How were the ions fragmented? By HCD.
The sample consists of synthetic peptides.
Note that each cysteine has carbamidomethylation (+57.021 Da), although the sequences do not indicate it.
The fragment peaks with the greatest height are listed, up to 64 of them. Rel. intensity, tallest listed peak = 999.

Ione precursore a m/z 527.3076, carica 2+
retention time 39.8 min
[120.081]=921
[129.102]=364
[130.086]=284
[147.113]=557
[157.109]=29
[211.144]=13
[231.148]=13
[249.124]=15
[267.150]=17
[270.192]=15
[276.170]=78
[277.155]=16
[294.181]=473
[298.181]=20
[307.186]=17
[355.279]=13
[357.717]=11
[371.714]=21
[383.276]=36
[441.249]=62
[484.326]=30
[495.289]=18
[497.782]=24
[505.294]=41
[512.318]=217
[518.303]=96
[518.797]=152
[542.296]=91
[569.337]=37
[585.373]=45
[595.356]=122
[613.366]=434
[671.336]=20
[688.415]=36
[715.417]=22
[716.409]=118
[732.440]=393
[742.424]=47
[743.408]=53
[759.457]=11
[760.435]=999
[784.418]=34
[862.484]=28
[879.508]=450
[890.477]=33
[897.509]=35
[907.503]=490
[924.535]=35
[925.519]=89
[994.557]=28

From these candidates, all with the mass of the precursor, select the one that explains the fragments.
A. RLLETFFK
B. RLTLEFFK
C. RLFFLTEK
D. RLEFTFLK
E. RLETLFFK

Option: A; peptide: RLLETFFK.

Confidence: 0.99
Identified fragments: 120.081: immonium F | 129.102: y1-H2O+ | 130.086: y1-NH3+ | 147.113: y1+ | 249.124: internal TF | 270.192: b2+ | 276.170: y2-H2O+ | 277.155: y2-NH3+ | 294.181: y2+ | 298.181: b5-H2O++ | 307.186: b5++ | 355.279: a3+ | 371.714: b6-H2O++ | 383.276: b3+ | 441.249: y3+ | 484.326: a4+ | 495.289: b4-NH3+ | 512.318: b4+ | 518.303: p-H2O++ | 518.797: p-NH3++ | 542.296: y4+ | 585.373: a5+ | 595.356: b5-H2O+ | 613.366: b5+ | 671.336: y5+ | 732.440: a6+ | 742.424: b6-H2O+ | 743.408: b6-NH3+ | 760.435: b6+ | 784.418: y6+ | 879.508: a7+ | 890.477: b7-NH3+ | 897.509: y7+ | 907.503: b7+